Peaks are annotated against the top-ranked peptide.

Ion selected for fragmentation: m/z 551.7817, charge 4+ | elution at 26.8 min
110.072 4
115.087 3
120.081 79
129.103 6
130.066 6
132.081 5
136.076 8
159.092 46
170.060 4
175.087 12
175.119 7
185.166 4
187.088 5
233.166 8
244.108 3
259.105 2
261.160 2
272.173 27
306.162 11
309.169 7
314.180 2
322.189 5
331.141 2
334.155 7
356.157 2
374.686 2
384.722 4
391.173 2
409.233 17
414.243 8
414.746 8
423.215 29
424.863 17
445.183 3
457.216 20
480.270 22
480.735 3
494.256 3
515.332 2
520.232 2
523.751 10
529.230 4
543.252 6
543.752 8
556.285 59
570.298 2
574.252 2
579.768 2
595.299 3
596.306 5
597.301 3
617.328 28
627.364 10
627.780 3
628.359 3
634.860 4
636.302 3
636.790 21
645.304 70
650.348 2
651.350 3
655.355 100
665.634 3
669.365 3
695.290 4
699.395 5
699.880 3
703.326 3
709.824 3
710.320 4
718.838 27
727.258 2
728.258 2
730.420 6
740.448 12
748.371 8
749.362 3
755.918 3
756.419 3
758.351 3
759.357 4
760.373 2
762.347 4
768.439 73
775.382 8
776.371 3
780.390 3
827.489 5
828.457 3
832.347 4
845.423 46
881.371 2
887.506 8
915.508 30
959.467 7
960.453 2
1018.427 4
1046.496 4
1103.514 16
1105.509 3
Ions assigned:
m/z 175.12: y1 +R
m/z 272.17: y2 +P
m/z 409.23: y3 +H
m/z 480.27: y4 +A
m/z 617.33: y5 +H
m/z 309.17: y5^2+
m/z 748.37: y6 +M
m/z 374.69: y6^2+
m/z 845.42: y7 +P
m/z 423.22: y7^2+
m/z 959.47: y8 +N
m/z 1046.50: y9 +S
m/z 523.75: y9^2+
m/z 1103.51: y10 +G
m/z 645.30: y11^2+ +W
m/z 718.84: y12^2+ +F
m/z 775.38: y13^2+ +L
m/z 457.22: b4
m/z 556.29: b5 +V
m/z 655.36: b6 +V
m/z 768.44: b7 +L
m/z 384.72: b7^2+
m/z 915.51: b8 +F
m/z 543.75: y10-17^2+
m/z 636.30: y11-18^2+
m/z 636.79: y11-17^2+
m/z 710.32: y12-17^2+
m/z 627.36: a6
m/z 740.45: a7
m/z 887.51: a8
m/z 233.17: LF-28 internal
m/z 244.11: WG internal
m/z 259.11: GSN internal
m/z 261.16: LF internal
m/z 306.16: FW-28 internal
m/z 331.14: WGS internal
m/z 334.16: FW internal
m/z 356.16: GSNP internal
m/z 445.18: WGSN internal
m/z 110.07: immonium H
m/z 120.08: immonium F
m/z 159.09: immonium W
Rank 1: NRADVVLFWGSNPMHAHPR - 99%
Formula: C98H146N32O25S
Precursor mass error: +5.4 ppm
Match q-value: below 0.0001
Protein match: Tungsten-containing formylmethanofuran dehydrogenase 2 subunit B (fwdB, Q6LWL8)
Taxon: Methanococcus maripaludis
Observed mass: 2203.098 Da

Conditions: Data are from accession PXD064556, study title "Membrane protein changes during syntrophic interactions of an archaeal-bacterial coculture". Organisms in this study: Nitratidesulfovibrio vulgaris str. Hildenborough and Methanococcus maripaludis S2. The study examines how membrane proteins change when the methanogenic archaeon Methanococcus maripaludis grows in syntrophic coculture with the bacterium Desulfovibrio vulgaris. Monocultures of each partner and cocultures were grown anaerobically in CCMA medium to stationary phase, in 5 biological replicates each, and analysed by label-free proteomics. Digestion was done with trypsin. The spectra come from Orbitrap Exploris 480, and fragmentation was by HCD.